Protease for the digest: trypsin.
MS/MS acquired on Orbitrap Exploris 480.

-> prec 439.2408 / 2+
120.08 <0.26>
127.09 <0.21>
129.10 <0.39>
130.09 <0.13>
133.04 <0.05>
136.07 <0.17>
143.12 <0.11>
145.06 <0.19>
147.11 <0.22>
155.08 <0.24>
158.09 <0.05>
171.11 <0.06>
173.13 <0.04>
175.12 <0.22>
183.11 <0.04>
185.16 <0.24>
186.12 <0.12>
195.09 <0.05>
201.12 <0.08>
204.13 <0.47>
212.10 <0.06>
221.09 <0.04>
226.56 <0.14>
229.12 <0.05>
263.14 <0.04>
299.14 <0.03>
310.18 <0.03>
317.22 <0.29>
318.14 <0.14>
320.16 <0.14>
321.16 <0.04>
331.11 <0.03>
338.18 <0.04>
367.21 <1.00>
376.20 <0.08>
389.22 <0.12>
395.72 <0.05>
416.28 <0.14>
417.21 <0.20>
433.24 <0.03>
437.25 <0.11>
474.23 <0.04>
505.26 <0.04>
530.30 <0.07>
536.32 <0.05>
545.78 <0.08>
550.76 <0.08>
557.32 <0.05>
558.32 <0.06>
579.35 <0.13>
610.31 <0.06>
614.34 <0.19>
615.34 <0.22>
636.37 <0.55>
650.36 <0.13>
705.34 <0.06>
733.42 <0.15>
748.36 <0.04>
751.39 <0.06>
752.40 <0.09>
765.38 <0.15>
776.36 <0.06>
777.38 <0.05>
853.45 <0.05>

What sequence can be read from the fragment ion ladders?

The precursor has m/z 439.2408 and charge 2+, which gives a neutral mass of 876.467 Da.

We read the y series from the C-terminus, starting from water plus a proton (19.018):
y1 147.11: +128.09 = K
y2 204.13: +57.02 = G
y3 317.22: +113.09 = L/I
y4 416.28: +99.06 = V
y5 579.35: +163.07 = Y
y6 636.37: +57.02 = G
y7 733.42: +97.05 = P
Taking the last y ion from MH+ leaves 144.05 = tentatively G + S, order unknown

b-ion ladder, read starting at the N-terminus, from a single proton (1.007):
b2 145.06: +144.05 = tentatively G + S, order unknown
b4 299.14: +154.08 = tentatively G + P, order unknown

The steps fix [gap 144.05]PGYVLGK, where a mass stands for residues that they leave open. L is written for L/I.

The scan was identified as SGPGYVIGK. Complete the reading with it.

144.05: SG, 144.053 by calculation
Whole peptide: calculated 876.471 Da, measured 876.467.

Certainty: 99%
Interpreted peaks: 127.09 (internal-GP-CO), 129.10 (y1-H2O), 130.09 (y1-NH3), 136.07 (imm(Y)), 143.12 (internal-IG-CO), 145.06 (b2), 147.11 (y1), 155.08 (internal-GP), 171.11 (internal-IG), 186.12 (y2-H2O), 204.13 (y2), 212.10 (internal-GPG), 221.09 (internal-GY), 263.14 (internal-YV), 299.14 (b4), 310.18 (y6-NH3^2), 317.22 (y3), 318.14 (internal-PGY), 320.16 (internal-GYV), 367.21 (y7^2), 395.72 (y8^2), 416.28 (y4), 417.21 (internal-PGYV), 433.24 (internal-GYVI), 530.30 (internal-PGYVI), 579.35 (y5), 636.37 (y6), 733.42 (y7)
Probably co-isolated: LDNVVYR, 2+, precursor 439.74. Ions: 175.12 (y1), 229.12 (b2), 338.18 (y2), 437.25 (y3), 536.32 (y4), 650.36 (y5), 765.38 (y6)